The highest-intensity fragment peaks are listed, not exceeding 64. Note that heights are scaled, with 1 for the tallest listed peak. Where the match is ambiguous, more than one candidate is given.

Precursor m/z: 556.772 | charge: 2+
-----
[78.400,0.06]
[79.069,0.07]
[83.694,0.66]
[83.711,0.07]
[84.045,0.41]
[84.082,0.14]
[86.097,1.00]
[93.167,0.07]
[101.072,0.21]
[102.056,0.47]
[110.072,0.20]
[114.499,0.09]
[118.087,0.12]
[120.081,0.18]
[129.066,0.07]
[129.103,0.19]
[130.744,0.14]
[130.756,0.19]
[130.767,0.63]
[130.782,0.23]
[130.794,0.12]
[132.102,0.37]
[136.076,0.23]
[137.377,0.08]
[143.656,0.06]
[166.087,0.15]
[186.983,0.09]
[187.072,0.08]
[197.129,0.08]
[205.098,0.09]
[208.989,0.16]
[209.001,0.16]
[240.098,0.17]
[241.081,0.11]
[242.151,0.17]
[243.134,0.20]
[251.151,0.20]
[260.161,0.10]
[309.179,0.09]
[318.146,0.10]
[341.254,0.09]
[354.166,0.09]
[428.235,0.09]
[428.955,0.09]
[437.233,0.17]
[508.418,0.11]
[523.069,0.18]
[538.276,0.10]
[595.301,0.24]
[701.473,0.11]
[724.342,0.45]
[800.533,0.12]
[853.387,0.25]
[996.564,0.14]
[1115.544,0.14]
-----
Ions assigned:
imm. L/I 86.097
imm. E 102.056
b6+ 724.342
imm. E-H2O 84.045
y1+ 132.102
b7+ 853.387
b5+ 595.301
imm. Q 101.072
y2-NH3+ 243.134
imm. H 110.072
b2+ 251.151
b3+ 437.233
y2-H2O+ 242.151
b4+ 538.276
y2+ 260.161
Candidates:
  HLWTGEEQL (confidence 0.99)
Mods: none
Formula: C50H73N13O16
Monoisotopic mass: 1111.5298 Da
Explained intensity: 44%
Bond coverage: 7 of 8
Taxon: Homo sapiens
Observed mass: 1111.529 Da
Stretches of unproven order: H1-L2

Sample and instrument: The sample was taken from Homo sapiens. Experimental condition: material: leukemic blasts; clinical group: acute myeloid leukemia; extract: MHC class I peptides. The samples were not digested with a protease. MS used: Q Exactive HF.